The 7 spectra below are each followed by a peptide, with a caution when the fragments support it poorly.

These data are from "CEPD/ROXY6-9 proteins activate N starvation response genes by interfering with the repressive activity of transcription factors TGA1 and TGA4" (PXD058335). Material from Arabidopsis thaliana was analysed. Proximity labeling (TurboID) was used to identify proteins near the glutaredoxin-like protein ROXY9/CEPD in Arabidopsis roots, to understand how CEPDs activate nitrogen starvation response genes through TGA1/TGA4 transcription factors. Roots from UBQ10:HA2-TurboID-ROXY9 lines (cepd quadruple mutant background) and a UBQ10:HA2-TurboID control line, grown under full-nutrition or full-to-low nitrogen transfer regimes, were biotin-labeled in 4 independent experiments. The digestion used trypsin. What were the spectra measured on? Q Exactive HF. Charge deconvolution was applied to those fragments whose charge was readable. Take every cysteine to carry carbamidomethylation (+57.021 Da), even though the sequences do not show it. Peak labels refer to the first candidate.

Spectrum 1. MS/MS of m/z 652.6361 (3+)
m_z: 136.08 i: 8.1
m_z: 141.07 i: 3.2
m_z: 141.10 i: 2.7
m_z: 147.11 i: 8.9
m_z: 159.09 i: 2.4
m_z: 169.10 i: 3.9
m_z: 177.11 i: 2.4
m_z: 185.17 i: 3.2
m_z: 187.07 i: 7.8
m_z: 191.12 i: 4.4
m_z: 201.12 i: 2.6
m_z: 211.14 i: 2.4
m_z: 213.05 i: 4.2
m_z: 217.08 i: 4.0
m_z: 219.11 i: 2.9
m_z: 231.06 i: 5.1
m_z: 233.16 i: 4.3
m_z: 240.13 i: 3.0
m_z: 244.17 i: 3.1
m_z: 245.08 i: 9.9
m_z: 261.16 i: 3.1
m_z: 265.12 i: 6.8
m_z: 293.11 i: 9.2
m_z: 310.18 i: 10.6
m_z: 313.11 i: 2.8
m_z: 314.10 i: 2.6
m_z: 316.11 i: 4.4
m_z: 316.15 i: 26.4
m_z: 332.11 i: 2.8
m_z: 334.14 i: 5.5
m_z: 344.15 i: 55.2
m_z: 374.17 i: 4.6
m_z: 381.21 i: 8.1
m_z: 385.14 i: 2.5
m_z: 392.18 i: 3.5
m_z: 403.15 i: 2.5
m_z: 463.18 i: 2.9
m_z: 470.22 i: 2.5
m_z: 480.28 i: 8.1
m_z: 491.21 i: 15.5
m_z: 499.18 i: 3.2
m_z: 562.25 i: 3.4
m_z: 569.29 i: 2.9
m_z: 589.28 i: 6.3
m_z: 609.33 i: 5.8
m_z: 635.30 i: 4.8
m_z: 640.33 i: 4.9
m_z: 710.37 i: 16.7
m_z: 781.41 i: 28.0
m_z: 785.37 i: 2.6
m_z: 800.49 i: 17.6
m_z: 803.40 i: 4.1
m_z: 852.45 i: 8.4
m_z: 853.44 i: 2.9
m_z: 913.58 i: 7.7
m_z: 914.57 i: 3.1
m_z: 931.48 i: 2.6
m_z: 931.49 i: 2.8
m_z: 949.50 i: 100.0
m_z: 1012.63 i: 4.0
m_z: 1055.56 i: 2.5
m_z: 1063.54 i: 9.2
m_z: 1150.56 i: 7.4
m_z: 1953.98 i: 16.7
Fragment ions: 147.11 is y1, 310.18 is y2, 381.21 is y3, 480.28 is y4, 609.33 is y5, 710.37 is y6, 781.41 is y7, 852.45 is y8, 949.50 is y9, 1063.54 is y10, 231.06 is b2, 344.15 is b3, 491.21 is b4, 562.25 is b5, 931.49 is y9-H2O, 213.05 is b2-H2O, 316.15 is a3, 141.10 is int. PA-CO, 169.10 is int. PA, 187.07 is int. AD, 191.12 is int. FA-CO, 219.11 is int. FA, 233.16 is int. LF-CO, 240.13 is int. PAA, 245.08 is int. DE, 261.16 is int. LF, 314.10 is int. DES-H2O, 316.11 is int. ADE, 332.11 is int. DES, 334.14 is int. FAD, 463.18 is int. FADE, 569.29 is int. PAATEV, 136.08 is imm(Y)
Peptide: [+27.9949]-SDLFADESNPAATEVAYK
Match confidence: 0.85

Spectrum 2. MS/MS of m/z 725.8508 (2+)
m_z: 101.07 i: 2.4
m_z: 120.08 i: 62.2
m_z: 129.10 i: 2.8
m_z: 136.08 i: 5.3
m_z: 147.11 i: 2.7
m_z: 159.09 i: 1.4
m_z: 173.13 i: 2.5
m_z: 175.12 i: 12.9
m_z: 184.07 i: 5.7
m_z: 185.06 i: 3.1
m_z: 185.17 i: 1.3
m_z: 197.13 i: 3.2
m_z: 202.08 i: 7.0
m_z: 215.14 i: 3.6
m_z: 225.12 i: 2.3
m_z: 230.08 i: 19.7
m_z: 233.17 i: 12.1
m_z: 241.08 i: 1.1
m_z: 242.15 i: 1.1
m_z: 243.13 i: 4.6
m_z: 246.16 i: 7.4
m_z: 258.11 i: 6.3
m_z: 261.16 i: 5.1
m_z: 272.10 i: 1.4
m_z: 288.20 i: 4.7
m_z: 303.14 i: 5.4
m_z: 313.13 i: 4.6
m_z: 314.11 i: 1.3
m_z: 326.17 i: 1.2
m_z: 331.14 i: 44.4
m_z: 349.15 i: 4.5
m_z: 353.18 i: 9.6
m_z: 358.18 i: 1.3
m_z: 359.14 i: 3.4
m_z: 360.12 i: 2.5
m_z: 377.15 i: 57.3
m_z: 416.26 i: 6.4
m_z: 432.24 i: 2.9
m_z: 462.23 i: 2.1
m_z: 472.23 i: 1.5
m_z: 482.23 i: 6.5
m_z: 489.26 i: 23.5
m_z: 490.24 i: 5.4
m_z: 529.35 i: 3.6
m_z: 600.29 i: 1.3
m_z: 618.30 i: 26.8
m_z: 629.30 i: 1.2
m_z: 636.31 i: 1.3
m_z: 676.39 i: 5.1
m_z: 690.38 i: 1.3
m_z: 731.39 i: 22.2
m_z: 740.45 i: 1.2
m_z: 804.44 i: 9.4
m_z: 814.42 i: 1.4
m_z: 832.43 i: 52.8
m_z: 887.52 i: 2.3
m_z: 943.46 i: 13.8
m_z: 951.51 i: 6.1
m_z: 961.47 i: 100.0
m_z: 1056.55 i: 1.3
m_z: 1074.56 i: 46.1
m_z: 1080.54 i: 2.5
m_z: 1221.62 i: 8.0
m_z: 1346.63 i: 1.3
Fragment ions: 175.12 is y1, 246.16 is y2, 432.24 is y3, 489.26 is y4, 618.30 is y5, 731.39 is y6, 832.43 is y7, 961.47 is y8, 1074.56 is y9, 1221.62 is y10, 230.08 is b2, 377.15 is b3, 472.23 is y4-NH3, 600.29 is y5-H2O, 814.42 is y7-H2O, 943.46 is y8-H2O, 1056.55 is y9-H2O, 359.14 is b3-H2O, 360.12 is b3-NH3, 202.08 is a2, 349.15 is a3, 197.13 is int. TL-H2O, 215.14 is int. TL, 225.12 is int. IE-H2O, 233.17 is int. FI-CO, 243.13 is int. IE, 261.16 is int. FI, 120.08 is imm(F), 159.09 is imm(W)
Peptide: [+27.9949]-NSFIETLEGWAR
Match confidence: 0.65
Alternative assignments: NS[+27.9949]FIETLEGWAR (0.20)
Localization is not certain.

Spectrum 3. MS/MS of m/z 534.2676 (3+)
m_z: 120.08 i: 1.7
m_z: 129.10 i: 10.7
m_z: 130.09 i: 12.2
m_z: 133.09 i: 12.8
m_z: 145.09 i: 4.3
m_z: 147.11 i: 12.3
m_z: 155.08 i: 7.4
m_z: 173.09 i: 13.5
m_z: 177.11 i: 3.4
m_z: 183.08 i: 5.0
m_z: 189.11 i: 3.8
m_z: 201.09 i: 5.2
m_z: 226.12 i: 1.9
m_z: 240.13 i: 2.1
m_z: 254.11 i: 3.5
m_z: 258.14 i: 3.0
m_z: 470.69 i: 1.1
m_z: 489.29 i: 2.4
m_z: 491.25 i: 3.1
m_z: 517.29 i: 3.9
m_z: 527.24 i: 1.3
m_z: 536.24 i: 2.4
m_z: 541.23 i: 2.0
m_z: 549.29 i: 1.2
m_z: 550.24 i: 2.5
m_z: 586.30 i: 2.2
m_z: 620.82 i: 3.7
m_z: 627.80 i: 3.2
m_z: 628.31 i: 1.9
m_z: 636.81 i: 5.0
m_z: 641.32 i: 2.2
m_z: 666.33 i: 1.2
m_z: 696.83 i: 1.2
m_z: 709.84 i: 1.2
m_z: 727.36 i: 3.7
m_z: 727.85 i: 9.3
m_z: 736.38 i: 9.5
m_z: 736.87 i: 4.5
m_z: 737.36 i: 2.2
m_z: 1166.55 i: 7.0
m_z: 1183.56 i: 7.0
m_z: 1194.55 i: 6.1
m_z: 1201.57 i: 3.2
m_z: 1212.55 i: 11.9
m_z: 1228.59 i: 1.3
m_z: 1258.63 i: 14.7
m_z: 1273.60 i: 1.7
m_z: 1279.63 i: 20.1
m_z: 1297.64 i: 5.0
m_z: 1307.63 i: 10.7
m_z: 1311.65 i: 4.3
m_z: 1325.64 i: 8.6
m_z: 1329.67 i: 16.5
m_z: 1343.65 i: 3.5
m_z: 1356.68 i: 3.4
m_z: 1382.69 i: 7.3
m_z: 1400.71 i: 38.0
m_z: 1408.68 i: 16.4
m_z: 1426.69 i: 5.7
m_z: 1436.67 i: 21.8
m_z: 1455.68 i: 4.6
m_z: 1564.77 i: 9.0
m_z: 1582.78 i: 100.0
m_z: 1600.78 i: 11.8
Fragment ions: nothing assigned
Peptide: unassigned

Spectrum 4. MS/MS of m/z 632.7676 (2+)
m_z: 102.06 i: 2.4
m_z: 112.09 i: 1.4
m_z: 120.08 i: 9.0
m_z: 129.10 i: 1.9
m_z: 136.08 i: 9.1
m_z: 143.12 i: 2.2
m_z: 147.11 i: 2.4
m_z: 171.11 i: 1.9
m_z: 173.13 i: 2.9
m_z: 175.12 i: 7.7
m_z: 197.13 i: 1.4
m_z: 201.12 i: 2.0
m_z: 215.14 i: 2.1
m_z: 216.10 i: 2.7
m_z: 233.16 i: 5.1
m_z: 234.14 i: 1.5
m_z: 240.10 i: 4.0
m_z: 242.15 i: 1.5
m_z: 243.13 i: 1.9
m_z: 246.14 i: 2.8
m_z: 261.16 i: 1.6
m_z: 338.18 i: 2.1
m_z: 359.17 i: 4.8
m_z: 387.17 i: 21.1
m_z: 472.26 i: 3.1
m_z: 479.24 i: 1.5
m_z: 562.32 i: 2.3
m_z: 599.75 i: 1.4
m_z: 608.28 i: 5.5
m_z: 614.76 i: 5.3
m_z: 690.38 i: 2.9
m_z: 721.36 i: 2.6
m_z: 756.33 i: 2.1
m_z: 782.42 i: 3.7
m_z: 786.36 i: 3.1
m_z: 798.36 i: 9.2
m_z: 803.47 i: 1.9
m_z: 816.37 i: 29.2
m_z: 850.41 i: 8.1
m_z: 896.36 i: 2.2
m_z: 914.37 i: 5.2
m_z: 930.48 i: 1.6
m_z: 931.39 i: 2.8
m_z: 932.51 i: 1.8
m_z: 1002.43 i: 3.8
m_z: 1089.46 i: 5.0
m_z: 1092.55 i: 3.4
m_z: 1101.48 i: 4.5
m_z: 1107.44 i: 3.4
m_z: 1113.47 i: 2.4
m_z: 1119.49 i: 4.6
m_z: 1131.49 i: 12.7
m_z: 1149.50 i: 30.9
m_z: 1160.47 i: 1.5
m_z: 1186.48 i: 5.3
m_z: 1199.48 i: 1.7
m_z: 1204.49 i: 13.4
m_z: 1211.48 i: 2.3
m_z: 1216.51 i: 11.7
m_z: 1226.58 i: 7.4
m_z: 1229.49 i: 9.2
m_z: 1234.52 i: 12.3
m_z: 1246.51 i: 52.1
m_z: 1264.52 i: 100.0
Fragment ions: 175.12 is y1, 931.39 is y8, 1002.43 is y9, 1149.50 is y10, 914.37 is y8-NH3, 1131.49 is y10-H2O, 1264.52 is prec, 112.09 is imm(R-NH3), 120.08 is imm(F)
Peptide: DFADSFLGAQR with a calcium ion in place of two protons (+37.947 Da) (unlocalised)
Match confidence: 0.35

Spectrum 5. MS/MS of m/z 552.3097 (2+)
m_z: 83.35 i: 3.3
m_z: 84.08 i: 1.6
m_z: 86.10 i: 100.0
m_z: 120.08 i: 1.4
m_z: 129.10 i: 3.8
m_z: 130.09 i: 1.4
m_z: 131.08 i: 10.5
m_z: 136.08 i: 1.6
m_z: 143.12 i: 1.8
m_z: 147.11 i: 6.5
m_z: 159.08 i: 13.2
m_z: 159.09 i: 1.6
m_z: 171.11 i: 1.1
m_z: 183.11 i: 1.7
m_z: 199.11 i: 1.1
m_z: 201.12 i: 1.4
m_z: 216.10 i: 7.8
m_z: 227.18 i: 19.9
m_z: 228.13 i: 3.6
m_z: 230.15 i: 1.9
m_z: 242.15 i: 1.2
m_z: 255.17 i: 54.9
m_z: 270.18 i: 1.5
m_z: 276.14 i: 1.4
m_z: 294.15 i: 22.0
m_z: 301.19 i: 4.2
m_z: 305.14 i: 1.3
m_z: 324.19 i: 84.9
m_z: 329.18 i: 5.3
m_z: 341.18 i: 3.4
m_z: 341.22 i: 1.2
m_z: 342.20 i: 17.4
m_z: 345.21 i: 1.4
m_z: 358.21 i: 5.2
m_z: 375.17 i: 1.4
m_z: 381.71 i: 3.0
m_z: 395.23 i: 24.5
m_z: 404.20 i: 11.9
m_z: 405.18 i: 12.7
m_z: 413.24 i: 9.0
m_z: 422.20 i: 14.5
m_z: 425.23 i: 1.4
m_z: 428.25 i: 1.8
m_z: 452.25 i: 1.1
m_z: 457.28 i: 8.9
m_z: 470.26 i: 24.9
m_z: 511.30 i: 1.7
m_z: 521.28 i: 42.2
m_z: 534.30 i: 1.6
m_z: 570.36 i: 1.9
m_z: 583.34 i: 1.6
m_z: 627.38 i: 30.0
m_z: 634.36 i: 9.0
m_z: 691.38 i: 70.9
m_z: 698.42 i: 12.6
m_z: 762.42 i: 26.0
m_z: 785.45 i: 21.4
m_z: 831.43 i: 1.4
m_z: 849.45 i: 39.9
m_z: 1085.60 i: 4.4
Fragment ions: 147.11 is y1, 294.15 is y2, 422.20 is y3, 521.28 is y4, 634.36 is y5, 691.38 is y6, 762.42 is y7, 381.71 is y7^2, 849.45 is y8, 425.23 is y8^2, 255.17 is b2, 342.20 is b3, 413.24 is b4, 470.26 is b5, 583.34 is b6, 129.10 is y1-H2O, 130.09 is y1-NH3, 230.15 is y2-CH4SO, 276.14 is y2-H2O, 358.21 is y3-CH4SO, 404.20 is y3-H2O, 405.18 is y3-NH3, 457.28 is y4-CH4SO, 570.36 is y5-CH4SO, 627.38 is y6-CH4SO, 698.42 is y7-CH4SO, 785.45 is y8-CH4SO, 831.43 is y8-H2O, 324.19 is b3-H2O, 395.23 is b4-H2O, 452.25 is b5-H2O, 227.18 is a2, 131.08 is int. SA-CO, 143.12 is int. GI-CO, 159.08 is int. SA, 171.11 is int. GI, 183.11 is int. IS-H2O, 201.12 is int. IS, 216.10 is int. SAG, 228.13 is int. VQ, 242.15 is int. AGI, 270.18 is int. GIV, 329.18 is int. ISAG, 375.17 is int. VQM[+15.9949], 84.08 is imm(K-NH3), 86.10 is imm(L/I)
Peptide: [+27.9949]-LISAGIVQM[+15.9949]K
Match confidence: 0.90

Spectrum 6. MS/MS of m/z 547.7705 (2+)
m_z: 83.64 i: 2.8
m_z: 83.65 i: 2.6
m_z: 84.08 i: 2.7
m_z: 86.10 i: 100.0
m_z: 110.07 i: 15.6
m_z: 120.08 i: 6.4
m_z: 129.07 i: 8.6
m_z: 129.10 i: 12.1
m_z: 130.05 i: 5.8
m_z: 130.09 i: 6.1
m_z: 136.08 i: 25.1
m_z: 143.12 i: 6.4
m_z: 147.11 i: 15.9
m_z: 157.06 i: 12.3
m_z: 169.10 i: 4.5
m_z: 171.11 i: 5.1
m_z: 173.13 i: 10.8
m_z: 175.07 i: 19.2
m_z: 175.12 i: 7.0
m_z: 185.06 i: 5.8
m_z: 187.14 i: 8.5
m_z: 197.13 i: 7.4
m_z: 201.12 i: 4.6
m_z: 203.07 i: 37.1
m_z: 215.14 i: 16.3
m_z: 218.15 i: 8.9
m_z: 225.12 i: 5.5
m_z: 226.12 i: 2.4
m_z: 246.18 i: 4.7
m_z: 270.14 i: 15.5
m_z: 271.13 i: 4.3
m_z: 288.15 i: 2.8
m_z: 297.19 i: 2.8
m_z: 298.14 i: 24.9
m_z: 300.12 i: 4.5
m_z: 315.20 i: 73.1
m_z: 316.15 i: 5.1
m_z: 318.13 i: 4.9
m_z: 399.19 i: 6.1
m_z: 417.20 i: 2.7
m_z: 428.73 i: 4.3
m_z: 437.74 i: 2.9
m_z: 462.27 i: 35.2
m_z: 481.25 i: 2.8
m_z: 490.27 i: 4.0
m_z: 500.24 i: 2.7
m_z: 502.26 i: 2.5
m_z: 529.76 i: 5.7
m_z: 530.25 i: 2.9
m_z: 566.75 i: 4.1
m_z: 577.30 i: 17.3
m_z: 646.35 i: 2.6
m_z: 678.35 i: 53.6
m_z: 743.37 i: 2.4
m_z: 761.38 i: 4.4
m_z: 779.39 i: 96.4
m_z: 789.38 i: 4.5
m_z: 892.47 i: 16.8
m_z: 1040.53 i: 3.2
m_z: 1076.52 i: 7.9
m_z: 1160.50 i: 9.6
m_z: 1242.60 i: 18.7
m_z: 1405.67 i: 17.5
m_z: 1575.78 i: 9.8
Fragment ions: 147.11 is y1, 218.15 is y2, 315.20 is y3, 462.27 is y4, 577.30 is y5, 678.35 is y6, 779.39 is y7, 892.47 is y8, 203.07 is b2, 316.15 is b3, 417.20 is b4, 129.10 is y1-H2O, 130.09 is y1-NH3, 201.12 is y2-NH3, 297.19 is y3-H2O, 761.38 is y7-H2O, 437.74 is y8-H2O^2, 481.25 is y9-H2O^2, 185.06 is b2-H2O, 298.14 is b3-H2O, 399.19 is b4-H2O, 500.24 is b5-H2O, 175.07 is a2, 288.15 is a3, 169.10 is int. PA, 187.14 is int. LT-CO, 197.13 is int. LT-H2O, 215.14 is int. LT, 300.12 is int. TTD-H2O, 318.13 is int. TTD, 84.08 is imm(K-NH3), 86.10 is imm(L/I), 120.08 is imm(F)
Peptide: N[+0.9840]SLTTDFPAK
Match confidence: 0.99

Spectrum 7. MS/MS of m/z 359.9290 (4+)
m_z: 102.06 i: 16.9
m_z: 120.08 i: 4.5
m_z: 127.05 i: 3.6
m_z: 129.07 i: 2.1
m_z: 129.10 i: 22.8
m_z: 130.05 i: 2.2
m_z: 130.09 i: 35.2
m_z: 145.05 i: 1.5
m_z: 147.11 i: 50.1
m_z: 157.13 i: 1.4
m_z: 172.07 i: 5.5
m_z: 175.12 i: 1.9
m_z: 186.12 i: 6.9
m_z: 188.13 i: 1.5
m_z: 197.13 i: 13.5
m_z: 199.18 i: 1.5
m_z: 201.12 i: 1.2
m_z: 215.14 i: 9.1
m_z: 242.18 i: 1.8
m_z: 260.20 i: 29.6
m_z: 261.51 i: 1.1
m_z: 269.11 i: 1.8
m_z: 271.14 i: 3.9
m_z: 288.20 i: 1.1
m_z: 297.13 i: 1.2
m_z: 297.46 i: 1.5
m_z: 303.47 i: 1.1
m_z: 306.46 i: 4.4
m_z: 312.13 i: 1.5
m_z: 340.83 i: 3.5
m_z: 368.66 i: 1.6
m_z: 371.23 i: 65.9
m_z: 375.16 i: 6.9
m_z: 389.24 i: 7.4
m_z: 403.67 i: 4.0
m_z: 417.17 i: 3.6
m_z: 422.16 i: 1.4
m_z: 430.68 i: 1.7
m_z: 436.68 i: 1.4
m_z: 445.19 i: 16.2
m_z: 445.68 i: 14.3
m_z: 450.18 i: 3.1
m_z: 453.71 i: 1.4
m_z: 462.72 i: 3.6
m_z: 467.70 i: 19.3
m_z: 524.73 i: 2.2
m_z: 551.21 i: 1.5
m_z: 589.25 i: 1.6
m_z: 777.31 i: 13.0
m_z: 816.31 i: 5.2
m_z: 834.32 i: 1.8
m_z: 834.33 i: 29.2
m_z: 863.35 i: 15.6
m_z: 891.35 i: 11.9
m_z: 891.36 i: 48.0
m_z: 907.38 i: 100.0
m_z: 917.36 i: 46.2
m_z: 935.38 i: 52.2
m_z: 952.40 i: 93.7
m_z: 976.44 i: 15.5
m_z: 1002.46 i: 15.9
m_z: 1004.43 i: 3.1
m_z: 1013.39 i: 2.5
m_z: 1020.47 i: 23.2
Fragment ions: 147.11 is y1, 260.20 is y2, 389.24 is y3, 172.07 is b2, 271.14 is b3, 551.21 is b5, 777.31 is b7, 834.33 is b8, 935.38 is b9, 129.10 is y1-H2O, 130.09 is y1-NH3, 242.18 is y2-H2O, 371.23 is y3-H2O, 186.12 is y3-H2O^2, 816.31 is b8-H2O, 917.36 is b9-H2O, 907.38 is a9, 197.13 is int. TI-H2O, 215.14 is int. TI, 102.06 is imm(E)
Peptide: GNVLEPEGTIEIK + a calcium ion in place of two protons (+37.947 Da) (site open)
Match confidence: 0.90